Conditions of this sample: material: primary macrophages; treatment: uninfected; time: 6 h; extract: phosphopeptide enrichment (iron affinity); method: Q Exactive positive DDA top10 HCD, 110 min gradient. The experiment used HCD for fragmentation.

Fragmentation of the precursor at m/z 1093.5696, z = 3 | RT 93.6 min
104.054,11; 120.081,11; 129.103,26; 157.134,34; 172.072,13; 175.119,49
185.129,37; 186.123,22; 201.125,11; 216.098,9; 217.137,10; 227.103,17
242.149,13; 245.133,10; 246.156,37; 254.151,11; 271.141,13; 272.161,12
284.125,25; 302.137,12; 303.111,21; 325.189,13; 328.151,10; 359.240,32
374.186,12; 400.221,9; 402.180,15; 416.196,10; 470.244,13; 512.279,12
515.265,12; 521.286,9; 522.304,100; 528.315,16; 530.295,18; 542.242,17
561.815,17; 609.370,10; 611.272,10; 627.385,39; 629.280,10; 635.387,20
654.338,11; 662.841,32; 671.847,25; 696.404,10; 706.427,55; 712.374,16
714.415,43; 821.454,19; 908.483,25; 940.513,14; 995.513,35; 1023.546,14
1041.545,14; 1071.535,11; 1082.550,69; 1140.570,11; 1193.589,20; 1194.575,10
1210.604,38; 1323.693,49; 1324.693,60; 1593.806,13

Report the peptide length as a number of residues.
32 residues.

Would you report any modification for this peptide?
Modifications to report: none.

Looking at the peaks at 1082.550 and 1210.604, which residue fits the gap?
The step is 128.054; glutamine (Q) has residue mass 128.059 and matches it.

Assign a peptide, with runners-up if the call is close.
* ALSAGKVSPETVDSVIMGNVLQSSSDAIYLAR - 0.99

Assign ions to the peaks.
522.304,y4
1082.550,y10
1324.693,y12 iso1
706.427,y6
175.119,y1
1323.693,y12
714.415,b8
627.385,b7
1210.604,y11
185.129,b2
246.156,y2
995.513,y9
157.134,a2
359.240,y3
662.841,b14-18^2
671.847,b14^2
908.483,y8
284.125,internal VDS-18
186.123,internal GK
303.111,internal MGN
1193.589,y11-17
635.387,y5
821.454,y7
227.103,internal PE
561.815,b12-18^2
712.374,b15-18^2
528.315,b6
402.180,internal MGNV
1023.546,b11-18
940.513,b10
242.149,internal LQ
271.141,internal GNV
172.072,internal GN
325.189,b4-18
272.161,b3
512.279,b11-18^2
302.137,internal VDS
254.151,b3-18
201.125,internal LS
104.054,M immonium
609.370,b7-18
217.137,internal IM-28
328.151,internal PET
629.280,internal PETVDS
696.404,b8-18
245.133,internal IM
416.196,internal IMGN
400.221,b5
216.098,internal QS
521.286,b11^2

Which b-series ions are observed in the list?
b2, b3, b5, b6, b7, b8, b10, b11 and b14.

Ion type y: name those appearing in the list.
y1, y2, y3, y4, y5, y6, y7, y8, y9, y10, y11 and y12.

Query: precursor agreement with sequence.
+0.2 ppm, based on a calculated m/z of 1093.5694.

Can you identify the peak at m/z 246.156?
m/z 246.156, ion y2, the last 2 residues (AR), charge 1+.